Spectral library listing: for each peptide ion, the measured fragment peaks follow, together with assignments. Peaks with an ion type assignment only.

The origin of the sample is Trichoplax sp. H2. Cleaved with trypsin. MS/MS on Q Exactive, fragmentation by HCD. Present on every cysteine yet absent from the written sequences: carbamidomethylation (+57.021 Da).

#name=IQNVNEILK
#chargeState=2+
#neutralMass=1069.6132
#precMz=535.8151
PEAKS
84.045;5 <imm. E-H2O>
84.081;12 <imm. K-NH3>
86.097;100 <imm. L/I>
101.072;2 <imm. Q>
102.055;8 <imm. E>
129.102;18 <y1-H2O>
130.086;9 <y1-NH3>
147.113;12 <y1>
225.123;6 <b2-NH3>
242.150;9 <b2>
244.092;5 <internal NE>
260.196;4 <y2>
357.175;2 <internal NEI>
457.202;4 <internal NVNE>
616.359;6 <y5>
715.428;2 <y6>
829.470;10 <y7>
//
Match probability: 99%

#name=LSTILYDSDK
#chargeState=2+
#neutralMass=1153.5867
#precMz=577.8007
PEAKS
84.081;19 <imm. K-NH3>
86.097;100 <imm. L/I>
129.102;23 <y1-H2O>
130.086;7 <y1-NH3>
136.076;39 <imm. Y>
147.112;20 <y1>
173.128;11 <a2>
183.113;5 <b2-H2O>
201.123;12 <b2>
284.160;18 <b3-H2O>
349.169;7 <y3>
627.257;18 <y5>
740.341;27 <y6>
853.416;7 <y7>
//
Match probability: 99%

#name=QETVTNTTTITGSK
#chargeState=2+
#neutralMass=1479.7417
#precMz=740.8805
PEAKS
129.102;16 <y1-H2O>
147.111;11 <y1>
173.128;11 <internal TV-CO>
201.122;9 <internal TV>
230.111;15 <a2>
240.097;15 <b2-H2O>
258.108;19 <b2>
341.144;16 <b3-H2O>
342.129;35 <b3-NH3>
392.211;41 <y4>
707.400;11 <y7>
731.870;70 <precursor-H2O 2+>
808.436;21 <y8>
922.475;39 <y9>
1023.526;100 <y10>
1223.629;52 <y12>
//
Match probability: 99%